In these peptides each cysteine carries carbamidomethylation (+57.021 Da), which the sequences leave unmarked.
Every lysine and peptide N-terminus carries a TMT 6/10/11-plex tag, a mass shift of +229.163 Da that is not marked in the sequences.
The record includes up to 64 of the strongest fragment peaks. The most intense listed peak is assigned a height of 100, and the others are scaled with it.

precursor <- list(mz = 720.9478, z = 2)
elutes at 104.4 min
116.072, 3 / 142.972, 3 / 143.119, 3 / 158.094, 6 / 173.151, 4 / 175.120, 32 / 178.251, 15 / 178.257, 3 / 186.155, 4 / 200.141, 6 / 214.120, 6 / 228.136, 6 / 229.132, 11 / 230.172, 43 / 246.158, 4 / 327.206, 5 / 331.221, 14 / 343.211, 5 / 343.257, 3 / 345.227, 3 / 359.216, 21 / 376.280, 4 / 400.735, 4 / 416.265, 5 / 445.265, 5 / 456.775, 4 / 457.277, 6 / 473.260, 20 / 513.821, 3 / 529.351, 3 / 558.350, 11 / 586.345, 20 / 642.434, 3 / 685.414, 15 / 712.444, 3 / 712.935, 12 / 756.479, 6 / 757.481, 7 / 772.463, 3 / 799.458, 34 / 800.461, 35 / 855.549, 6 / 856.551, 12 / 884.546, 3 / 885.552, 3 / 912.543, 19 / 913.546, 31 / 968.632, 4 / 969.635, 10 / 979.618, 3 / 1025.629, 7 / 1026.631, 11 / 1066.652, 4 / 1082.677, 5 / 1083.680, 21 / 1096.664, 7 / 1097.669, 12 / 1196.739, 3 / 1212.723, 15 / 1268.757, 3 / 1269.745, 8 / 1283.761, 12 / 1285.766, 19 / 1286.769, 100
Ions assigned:
ion	m/z
y1	175.120
y2	246.158
y3	345.227
y4	416.265
y5	529.351
y6	642.434
y7	756.479
y8	855.549
y9	968.632
y10	1082.677
b1	359.216
b2	473.260
b3	586.345
b4	685.414
b5	799.458
b6	912.543
b7	1025.629
b8	1096.664
y1-NH3	158.094
y2-NH3	229.132
a1	331.221
a2	445.265
a3	558.350
a6	884.546
internal NLV	327.206
tag ion	230.172
b5 isotope	800.461
a6 isotope	885.552
Sequence: ENLVNLIAVAR (confidence 0.99)
Modifications: only the fixed ones
Precursor error: +10.2 ppm
Bonds covered: 10 of 10
From protein: Putative serine protein kinase, PrkA (Dhaf_3006, B8FYV6)
Species: Desulfitobacterium hafniense
Measured neutral mass: 1439.881 Da

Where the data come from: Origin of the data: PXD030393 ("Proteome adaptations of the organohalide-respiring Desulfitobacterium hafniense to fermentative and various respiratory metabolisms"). Sample source (organism): Desulfitobacterium hafniense DCB-2. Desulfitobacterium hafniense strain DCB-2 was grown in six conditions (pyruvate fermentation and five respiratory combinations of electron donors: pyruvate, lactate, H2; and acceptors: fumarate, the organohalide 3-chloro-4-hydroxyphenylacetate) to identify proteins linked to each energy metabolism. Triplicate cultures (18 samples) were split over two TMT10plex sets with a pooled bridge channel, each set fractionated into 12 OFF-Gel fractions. Sample conditions: strain: DCB-2; material: cells; extract: OFF-Gel peptide fraction; fraction: 07. Peptides were produced with trypsin as the protease. The fragmentation method was HCD, and the measurements were made on Orbitrap Fusion Lumos.